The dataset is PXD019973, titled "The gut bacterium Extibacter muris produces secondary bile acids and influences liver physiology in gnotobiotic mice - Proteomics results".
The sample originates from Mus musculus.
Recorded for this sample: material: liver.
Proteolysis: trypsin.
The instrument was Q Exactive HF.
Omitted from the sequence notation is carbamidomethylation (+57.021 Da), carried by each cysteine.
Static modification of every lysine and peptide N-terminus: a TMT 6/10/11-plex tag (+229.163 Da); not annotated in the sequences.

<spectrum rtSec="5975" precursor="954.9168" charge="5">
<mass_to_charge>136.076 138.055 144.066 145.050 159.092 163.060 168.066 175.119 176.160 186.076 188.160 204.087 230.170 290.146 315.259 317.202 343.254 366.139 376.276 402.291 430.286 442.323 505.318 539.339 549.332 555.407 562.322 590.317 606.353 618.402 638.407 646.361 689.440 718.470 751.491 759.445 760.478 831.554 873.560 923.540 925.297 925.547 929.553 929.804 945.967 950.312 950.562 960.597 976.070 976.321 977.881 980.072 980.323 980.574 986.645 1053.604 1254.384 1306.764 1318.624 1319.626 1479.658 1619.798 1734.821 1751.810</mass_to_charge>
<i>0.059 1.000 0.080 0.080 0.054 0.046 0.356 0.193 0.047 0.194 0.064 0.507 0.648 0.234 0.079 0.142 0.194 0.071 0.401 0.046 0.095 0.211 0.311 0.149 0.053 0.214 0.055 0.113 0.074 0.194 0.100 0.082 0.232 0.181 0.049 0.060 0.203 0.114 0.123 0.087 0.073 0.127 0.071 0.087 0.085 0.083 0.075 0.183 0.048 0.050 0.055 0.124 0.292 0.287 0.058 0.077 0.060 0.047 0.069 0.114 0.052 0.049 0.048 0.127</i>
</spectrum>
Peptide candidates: no reliable match
Precursor neutral mass: 4769.548 Da